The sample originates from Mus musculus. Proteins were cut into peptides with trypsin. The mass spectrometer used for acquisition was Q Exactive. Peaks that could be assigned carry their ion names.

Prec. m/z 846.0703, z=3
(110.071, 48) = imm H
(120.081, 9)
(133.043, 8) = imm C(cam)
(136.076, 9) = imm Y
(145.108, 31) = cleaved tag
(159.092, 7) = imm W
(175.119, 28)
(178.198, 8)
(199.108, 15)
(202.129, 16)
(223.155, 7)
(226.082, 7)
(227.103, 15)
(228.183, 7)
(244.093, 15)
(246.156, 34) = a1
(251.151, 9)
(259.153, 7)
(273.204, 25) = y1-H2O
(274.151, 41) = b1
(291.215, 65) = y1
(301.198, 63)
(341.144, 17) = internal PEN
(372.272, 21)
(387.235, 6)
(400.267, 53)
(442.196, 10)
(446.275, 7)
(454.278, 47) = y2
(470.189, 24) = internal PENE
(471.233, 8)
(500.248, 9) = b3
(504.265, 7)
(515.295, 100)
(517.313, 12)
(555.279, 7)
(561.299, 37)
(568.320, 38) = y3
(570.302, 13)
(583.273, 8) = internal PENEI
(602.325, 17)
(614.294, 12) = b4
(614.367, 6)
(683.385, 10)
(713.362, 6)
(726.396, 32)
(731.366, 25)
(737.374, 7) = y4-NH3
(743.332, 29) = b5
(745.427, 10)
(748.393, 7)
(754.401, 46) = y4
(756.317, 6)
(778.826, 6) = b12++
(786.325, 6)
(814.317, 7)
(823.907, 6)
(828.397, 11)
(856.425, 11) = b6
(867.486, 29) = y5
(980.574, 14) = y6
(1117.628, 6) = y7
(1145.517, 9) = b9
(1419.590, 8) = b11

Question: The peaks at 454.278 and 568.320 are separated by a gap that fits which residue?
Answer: A difference of 114.042 is observed; it matches asparagine (N), residue mass 114.043.

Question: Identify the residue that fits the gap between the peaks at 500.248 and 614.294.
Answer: That is a gap of 114.046, so it matches asparagine (N) (residue mass 114.043).

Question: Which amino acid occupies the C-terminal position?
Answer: K = lysine.

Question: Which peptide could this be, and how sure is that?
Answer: (itraq4)-EPENEISSDC(cam)NHLLWNYK(itraq4) (confidence 99%)